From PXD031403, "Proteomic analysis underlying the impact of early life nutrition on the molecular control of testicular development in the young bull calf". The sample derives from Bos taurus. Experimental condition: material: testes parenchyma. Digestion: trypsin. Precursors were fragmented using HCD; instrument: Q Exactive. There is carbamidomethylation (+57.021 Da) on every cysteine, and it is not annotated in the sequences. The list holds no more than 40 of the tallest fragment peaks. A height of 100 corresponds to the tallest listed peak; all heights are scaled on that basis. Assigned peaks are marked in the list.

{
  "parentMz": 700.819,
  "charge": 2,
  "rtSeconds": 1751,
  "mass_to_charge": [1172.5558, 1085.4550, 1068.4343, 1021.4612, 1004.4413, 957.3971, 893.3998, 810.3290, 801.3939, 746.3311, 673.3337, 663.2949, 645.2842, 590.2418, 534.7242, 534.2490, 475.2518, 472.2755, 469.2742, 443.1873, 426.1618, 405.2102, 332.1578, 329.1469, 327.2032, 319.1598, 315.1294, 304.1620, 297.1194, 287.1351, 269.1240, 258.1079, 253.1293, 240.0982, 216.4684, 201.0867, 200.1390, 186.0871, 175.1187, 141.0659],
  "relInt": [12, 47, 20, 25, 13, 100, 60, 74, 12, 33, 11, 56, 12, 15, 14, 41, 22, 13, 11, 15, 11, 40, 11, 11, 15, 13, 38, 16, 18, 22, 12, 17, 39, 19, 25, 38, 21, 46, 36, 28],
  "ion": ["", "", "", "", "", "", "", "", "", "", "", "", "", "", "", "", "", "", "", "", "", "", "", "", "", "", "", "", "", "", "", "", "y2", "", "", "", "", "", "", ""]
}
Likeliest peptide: ENSTESTVNSVPH
Confidence: 60%
Likely co-fragmented peptide: GGAEQFM[Oxidation]EETER (2+), giving y1 175.1187, b3 186.0871, y2 304.1620, b4 315.1294, y3 405.2102, b5 443.1873, y4 534.2490, y5 663.2949, y6 810.3290, y7 957.3971, y8 1085.4550